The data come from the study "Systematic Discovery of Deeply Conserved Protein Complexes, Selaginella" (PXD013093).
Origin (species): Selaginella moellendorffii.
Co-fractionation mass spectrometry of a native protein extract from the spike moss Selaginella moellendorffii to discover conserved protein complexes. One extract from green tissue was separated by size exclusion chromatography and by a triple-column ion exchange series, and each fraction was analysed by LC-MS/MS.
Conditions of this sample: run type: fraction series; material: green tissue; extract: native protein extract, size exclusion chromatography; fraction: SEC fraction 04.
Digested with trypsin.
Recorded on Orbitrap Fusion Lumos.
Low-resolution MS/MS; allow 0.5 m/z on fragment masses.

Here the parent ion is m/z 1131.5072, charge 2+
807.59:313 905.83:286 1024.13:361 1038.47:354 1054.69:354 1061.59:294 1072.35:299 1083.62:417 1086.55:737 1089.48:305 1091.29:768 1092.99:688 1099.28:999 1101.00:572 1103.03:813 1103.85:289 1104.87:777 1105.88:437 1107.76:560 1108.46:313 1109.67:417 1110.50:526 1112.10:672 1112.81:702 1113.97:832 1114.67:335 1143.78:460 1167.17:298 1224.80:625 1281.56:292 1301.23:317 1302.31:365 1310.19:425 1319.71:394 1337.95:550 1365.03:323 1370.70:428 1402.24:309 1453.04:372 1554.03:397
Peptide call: DSM[+15.9949]LM[+15.9949]VTDLDSTNGTFVNNR
Assignment confidence: very likely, 90%
Also possible: none found
Formula: C91H148N26O37S2
Calculated mass: 2260.9940 Da
Mass error: +2.6 ppm
Explained intensity: 14%
Cleavages seen: 6 of 19
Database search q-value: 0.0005
Observed mass: 2261.000 Da
Order taken from the database: D1-V6, S11-N13, G14-R20
Labelled peaks: 807.59 y7, 1109.67 y10, 1224.80 y11, 1337.95 y12, 1453.04 y13, 1554.03 y14